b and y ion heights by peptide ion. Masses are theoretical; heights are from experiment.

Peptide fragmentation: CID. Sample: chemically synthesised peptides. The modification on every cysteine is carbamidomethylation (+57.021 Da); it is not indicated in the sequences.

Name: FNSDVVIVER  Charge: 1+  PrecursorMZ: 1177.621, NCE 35
349.1506;1% (b(3))
403.2299;3% (y(3))
464.1776;2% (b(4))
516.3140;4% (y(4))
563.2460;5% (b(5))
615.3824;6% (y(5))
662.3144;4% (b(6))
714.4509;100% (y(6))
775.3985;6% (b(7))
829.4778;8% (y(7))
874.4669;3% (b(8))
916.5098;6% (y(8))
1003.5095;1% (b(9))
1030.5527;2% (y(9))

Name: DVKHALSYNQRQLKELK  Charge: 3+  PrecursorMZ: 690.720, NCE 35
195.1234;1% (y(3)^2+)
215.1026;1% (b(2))
259.1708;1% (y(4)^2+)
260.1969;4% (y(2))
276.1505;1% (b(5)^2+)
343.1976;1% (b(3))
376.2085;1% (b(7)^2+)
379.7422;1% (y(6)^2+)
389.2395;2% (y(3))
480.2565;1% (b(4))
514.7616;1% (b(9)^2+)
517.3344;1% (y(4))
521.8220;1% (y(8)^2+)
551.2936;4% (b(5))
578.7909;1% (b(10)^2+)
578.8435;1% (y(9)^2+)
656.8415;2% (b(11)^2+)
664.3777;5% (b(6))
703.8912;6% (y(11)^2+)
751.4097;5% (b(7))
758.4771;1% (y(6))
760.4332;18% (y(12)^2+)
777.4128;7% (b(13)^2+)
795.9517;46% (y(13)^2+)
841.4603;7% (b(14)^2+)
864.4812;100% (y(14)^2+)
905.9816;22% (b(15)^2+)
914.4730;3% (b(8))
914.5782;3% (y(7))
928.5287;11% (y(15)^2+)
962.5236;15% (b(16)^2+)
1028.5160;1% (b(9))
1042.6367;1% (y(8))
1156.5746;1% (b(10))
1156.6797;1% (y(9))
1312.6757;1% (b(11))
1319.7430;1% (y(10))
1406.7750;1% (y(11))
1440.7343;1% (b(12))
1519.8591;1% (y(12))
1553.8184;1% (b(13))
1590.8962;1% (y(13))

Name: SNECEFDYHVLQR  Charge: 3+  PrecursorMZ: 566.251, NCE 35
175.1190;1% (y(1))
202.0822;9% (b(2))
258.1686;1% (y(4)^2+)
303.1775;2% (y(2))
326.6981;4% (y(5)^2+)
331.1248;11% (b(3))
408.2298;37% (y(6)^2+)
416.2616;4% (y(3))
465.7432;15% (y(7)^2+)
491.1555;3% (b(4))
515.3300;5% (y(4))
539.2775;51% (y(8)^2+)
591.7115;1% (b(9)^2+)
603.7988;26% (y(9)^2+)
620.1981;2% (b(5))
641.2457;2% (b(10)^2+)
652.3889;2% (y(5))
683.8141;36% (y(10)^2+)
697.7877;1% (b(11)^2+)
748.3354;100% (y(11)^2+)
761.8170;1% (b(12)^2+)
767.2665;2% (b(6))
805.3568;2% (y(12)^2+)
815.4523;1% (y(6))
882.2934;5% (b(7))
930.4792;1% (y(7))
1045.3568;1% (b(8))
1077.5476;1% (y(8))
1182.4156;1% (b(9))
1206.5902;1% (y(9))
1281.4841;1% (b(10))

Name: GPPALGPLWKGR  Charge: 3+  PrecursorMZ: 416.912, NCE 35
155.0815;5% (b(2))
175.1190;1% (y(1))
232.1404;1% (y(2))
252.1343;1% (b(3))
273.6610;1% (y(4)^2+)
323.1714;1% (b(4))
330.2030;1% (y(5)^2+)
360.2354;1% (y(3))
378.7294;1% (y(6)^2+)
407.2401;11% (y(7)^2+)
436.2554;3% (b(5))
463.7822;4% (y(8)^2+)
493.2769;1% (b(6))
499.3007;6% (y(9)^2+)
509.2976;1% (b(10)^2+)
546.3147;1% (y(4))
547.8271;100% (y(10)^2+)
590.3297;1% (b(7))
659.3987;1% (y(5))
756.4515;1% (y(6))
813.4730;1% (y(7))
889.4930;1% (b(9))
926.5571;1% (y(8))